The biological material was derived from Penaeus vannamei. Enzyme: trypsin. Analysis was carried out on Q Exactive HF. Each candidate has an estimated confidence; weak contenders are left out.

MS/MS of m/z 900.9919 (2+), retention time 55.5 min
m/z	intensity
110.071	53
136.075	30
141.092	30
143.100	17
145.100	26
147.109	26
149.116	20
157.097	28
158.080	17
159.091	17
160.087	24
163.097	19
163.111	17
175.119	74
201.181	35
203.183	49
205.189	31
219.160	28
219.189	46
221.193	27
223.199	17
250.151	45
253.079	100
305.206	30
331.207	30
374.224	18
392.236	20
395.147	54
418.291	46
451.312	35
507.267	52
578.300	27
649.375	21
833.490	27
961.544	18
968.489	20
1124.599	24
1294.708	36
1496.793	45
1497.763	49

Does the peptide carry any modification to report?
Yes, specifically an iTRAQ 8-plex tag on the N-terminus.

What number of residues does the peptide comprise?
It contains 13 residues.

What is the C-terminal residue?
Residue: arginine (R).

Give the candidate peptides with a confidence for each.
[+304.2054]-SDAVYQIIFEGVR (high)

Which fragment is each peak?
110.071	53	unassigned
136.075	30	imm(Y)
141.092	30	unassigned
143.100	17	unassigned
145.100	26	unassigned
147.109	26	unassigned
149.116	20	unassigned
157.097	28	unassigned
158.080	17	unassigned
159.091	17	unassigned
160.087	24	unassigned
163.097	19	unassigned
163.111	17	unassigned
175.119	74	y_1
201.181	35	unassigned
203.183	49	unassigned
205.189	31	unassigned
219.160	28	unassigned
219.189	46	unassigned
221.193	27	unassigned
223.199	17	unassigned
250.151	45	unassigned
253.079	100	unassigned
305.206	30	unassigned
331.207	30	y_3
374.224	18	unassigned
392.236	20	b_1
395.147	54	unassigned
418.291	46	unassigned
451.312	35	unassigned
507.267	52	b_2
578.300	27	b_3
649.375	21	unassigned
833.490	27	y_7
961.544	18	y_8
968.489	20	b_6
1124.599	24	y_9
1294.708	36	y_11
1496.793	45	unassigned
1497.763	49	unassigned

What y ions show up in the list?
y1, y3, y7, y8, y9 and y11.

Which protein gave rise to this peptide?
MAM domain-containing protein (C7M84_021445, A0A3R7PBW7), residues 714 to 726.

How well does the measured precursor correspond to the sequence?
A theoretical m/z of 900.9935 puts the error at -1.8 ppm.